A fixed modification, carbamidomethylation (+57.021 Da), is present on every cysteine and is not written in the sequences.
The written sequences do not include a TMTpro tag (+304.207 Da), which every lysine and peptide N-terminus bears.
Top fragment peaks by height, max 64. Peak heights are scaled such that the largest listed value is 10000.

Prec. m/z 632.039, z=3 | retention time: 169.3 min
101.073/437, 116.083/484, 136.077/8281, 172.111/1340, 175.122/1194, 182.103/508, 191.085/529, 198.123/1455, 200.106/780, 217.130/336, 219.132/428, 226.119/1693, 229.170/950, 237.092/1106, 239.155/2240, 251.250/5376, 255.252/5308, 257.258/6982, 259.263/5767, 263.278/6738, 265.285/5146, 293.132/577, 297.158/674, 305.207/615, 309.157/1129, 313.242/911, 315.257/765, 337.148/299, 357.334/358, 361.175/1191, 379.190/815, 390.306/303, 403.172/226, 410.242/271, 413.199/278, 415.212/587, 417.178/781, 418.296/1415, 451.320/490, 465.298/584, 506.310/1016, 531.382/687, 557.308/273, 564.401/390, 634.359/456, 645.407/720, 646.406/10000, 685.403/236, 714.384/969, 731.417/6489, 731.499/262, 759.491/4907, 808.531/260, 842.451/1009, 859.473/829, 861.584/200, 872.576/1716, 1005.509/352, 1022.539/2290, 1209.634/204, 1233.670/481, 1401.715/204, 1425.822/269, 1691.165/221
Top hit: IIDIIYQPQAIFR, probability 99%
Modified residues: only the fixed ones
Theoretical neutral mass: 1893.1049 Da
Explained intensity: 44%
Cleavages seen: 10 of 12
Neutral mass: 1893.095 Da
Labelled peaks: y1+ at 175.12, y4+ at 506.31, y5+ at 634.36, y6+ at 731.42, y7+ at 859.47, y8+ at 1022.54, b1+ at 418.30, b2+ at 531.38, b3+ at 646.41, b4+ at 759.49, b5+ at 872.58, y6-NH3+ at 714.38, y7-NH3+ at 842.45, y8-NH3+ at 1005.51, a1+ at 390.31, a4+ at 731.50, QP-CO internal at 198.12, QP internal at 226.12, PQAIF internal at 557.31, imm(Y) at 136.08

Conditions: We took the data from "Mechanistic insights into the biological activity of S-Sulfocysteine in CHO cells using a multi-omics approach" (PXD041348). The analysed material came from Cricetulus griseus. The study examines how S-sulfocysteine, a cysteine derivative used in feeds, is taken up and metabolized by antibody-producing CHO-K1 GS cells during a fed-batch process. Cells fed cysteine or S-sulfocysteine were sampled over culture days for metabolomics and TMT-based proteomics. These runs are high-pH fractions of one TMT-multiplexed day-10 proteome sample. Conditions of this sample: run type: fraction series; strain: CHO-K1 GS; material: cells; extract: tryptic peptides, high pH reversed-phase fraction; fraction: fraction 4. The digestion used trypsin. The spectra were recorded on timsTOF Pro.